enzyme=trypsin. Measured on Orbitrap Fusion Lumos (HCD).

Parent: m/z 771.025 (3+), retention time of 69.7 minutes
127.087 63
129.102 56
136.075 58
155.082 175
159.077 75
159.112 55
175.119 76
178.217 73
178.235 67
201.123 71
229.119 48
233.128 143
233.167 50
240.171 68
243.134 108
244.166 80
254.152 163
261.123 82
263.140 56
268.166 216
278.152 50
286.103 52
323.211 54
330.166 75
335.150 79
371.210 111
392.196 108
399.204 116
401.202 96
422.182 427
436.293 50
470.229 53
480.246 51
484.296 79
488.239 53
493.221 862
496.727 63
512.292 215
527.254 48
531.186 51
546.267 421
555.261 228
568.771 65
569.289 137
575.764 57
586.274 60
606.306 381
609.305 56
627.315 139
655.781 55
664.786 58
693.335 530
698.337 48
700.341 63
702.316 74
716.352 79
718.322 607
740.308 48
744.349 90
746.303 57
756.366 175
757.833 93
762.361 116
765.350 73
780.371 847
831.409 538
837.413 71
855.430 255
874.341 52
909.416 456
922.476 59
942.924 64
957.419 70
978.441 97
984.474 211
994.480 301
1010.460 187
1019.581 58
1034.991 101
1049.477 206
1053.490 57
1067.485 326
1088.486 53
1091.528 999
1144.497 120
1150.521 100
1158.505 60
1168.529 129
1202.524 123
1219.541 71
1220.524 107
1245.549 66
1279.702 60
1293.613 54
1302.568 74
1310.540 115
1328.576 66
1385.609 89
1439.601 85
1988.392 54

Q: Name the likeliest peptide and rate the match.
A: ASLESVETSDSNPYIYYNMK
Confidence: 99%

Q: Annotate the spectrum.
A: {"129.102": "y1-H2O", "136.075": "Y immonium", "159.077": "b2", "244.166": "a3", "254.152": "b3-H2O", "261.123": "y2-NH3", "278.152": "y2", "330.166": "internal SLE", "392.196": "y3", "401.202": "b4", "470.229": "b5-H2O", "488.239": "b5", "546.267": "y8^2+", "555.261": "y4", "569.289": "b6-H2O", "698.337": "b7-H2O", "716.352": "b7", "718.322": "y5", "765.350": "precursor-NH3^3+", "831.409": "y6", "994.480": "y7", "1088.486": "b11-H2O", "1091.528": "y8", "1202.524": "b12-H2O", "1220.524": "b12"}
Looks chimeric with: GPIMLDEVEC[+57.0215]TGTESSLASC[+57.0215]R (3+), giving b2 155.082, y1 175.119, b3 268.166, y2 335.150, b4 399.204, y3 422.182, y4 493.221, b5 512.292, y5 606.306, b6 627.315, y6 693.335, b7 756.366, y7 780.371, b8 855.430, y8 909.416, b9 984.474, y9 1010.460, y10 1067.485, b10 1144.497, y11 1168.529, b11 1245.549, b12 1302.568